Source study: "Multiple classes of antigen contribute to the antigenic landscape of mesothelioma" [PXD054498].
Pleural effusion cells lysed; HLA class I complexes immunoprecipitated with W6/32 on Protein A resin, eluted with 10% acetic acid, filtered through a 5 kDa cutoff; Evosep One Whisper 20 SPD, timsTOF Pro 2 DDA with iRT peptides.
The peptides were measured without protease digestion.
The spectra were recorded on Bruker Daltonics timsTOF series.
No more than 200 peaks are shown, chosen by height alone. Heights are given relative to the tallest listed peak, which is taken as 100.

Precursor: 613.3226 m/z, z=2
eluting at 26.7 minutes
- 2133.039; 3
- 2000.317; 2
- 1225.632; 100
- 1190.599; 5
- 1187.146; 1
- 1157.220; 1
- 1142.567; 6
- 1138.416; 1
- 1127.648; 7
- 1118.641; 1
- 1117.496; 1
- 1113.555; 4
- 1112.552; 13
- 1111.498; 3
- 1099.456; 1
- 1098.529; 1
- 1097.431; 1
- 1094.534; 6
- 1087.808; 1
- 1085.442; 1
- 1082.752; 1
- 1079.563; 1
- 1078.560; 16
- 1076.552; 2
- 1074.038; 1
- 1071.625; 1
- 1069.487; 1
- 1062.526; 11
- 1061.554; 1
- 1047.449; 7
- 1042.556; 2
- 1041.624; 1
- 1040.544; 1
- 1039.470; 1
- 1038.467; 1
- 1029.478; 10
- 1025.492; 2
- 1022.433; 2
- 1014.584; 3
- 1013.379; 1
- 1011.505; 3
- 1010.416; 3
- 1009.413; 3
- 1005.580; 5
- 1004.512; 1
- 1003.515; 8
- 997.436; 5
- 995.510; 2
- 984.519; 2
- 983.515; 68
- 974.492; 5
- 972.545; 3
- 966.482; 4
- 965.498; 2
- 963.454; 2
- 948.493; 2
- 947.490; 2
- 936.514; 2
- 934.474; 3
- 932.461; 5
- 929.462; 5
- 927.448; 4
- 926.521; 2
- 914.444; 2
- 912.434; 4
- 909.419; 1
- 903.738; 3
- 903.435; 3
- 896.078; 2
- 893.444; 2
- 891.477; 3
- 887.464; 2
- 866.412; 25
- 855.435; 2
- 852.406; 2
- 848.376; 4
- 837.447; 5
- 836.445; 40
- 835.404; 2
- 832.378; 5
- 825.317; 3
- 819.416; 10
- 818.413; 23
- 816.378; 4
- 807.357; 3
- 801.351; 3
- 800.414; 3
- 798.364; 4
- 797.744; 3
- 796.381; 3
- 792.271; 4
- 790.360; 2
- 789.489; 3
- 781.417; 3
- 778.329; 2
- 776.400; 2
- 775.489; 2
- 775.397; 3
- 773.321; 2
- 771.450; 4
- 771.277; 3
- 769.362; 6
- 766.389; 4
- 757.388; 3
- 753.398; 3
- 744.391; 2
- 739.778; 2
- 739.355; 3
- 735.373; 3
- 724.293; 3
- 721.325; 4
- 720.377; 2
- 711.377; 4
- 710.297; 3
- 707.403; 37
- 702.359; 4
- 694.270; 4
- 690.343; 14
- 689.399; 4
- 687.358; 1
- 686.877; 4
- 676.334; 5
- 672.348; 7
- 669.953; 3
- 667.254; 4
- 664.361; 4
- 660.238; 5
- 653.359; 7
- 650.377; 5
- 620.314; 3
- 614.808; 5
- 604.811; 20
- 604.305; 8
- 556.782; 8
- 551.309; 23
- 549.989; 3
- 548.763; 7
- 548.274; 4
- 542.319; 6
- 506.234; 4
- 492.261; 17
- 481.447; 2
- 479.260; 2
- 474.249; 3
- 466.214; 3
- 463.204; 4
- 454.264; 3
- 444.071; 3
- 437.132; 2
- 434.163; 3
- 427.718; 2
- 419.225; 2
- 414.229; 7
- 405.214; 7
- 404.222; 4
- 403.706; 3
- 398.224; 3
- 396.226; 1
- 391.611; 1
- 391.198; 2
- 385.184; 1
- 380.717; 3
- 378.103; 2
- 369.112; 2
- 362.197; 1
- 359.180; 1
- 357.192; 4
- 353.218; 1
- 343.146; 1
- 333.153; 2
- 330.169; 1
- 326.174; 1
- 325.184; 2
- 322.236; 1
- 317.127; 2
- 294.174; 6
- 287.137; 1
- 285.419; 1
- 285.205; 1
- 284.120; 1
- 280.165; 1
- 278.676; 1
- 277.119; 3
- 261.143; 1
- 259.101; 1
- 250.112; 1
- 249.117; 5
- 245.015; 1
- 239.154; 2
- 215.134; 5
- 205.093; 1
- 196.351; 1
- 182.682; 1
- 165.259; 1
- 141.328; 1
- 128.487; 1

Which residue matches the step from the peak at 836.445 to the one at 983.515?
Observed difference: 147.070. Matching residue: phenylalanine (F). Residue mass: 147.068.

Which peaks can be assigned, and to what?
y2 +KF at 294.174; y4 +KE at 551.309; y5 +V at 650.377; y6 +G at 707.403; y7 +E at 836.445; y8 +F at 983.515; y8^2+ at 492.261; y9 +E at 1112.552; y9^2+ at 556.782; b8 at 932.461; y3-H2O at 405.214; y6-H2O at 689.399; y8-H2O at 965.498; y8-NH3 at 966.482; y9-H2O at 1094.534; y9-NH3^2+ at 548.274; b8-H2O at 914.444; b9-H2O at 1042.556; a2 at 215.134; a3 at 362.197; parent-H2O^2+ at 604.305; parent-NH3^2+ at 604.811; parent at 1225.632; internal EGVK at 414.229; y7 iso1 at 837.447; y8 iso1 at 984.519; y9 iso1 at 1113.555

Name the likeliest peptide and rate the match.
LEFEGVKEKF (high)

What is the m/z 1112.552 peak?
The signal at m/z 1112.552 corresponds to y9, namely the last 9 residues (EFEGVKEKF), charge 1+.

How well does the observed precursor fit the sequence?
Using the theoretical m/z of 613.3268, one obtains an error of -6.8 ppm.

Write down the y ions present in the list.
y2, y4, y5, y6, y7, y8 and y9.

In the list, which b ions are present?
b8.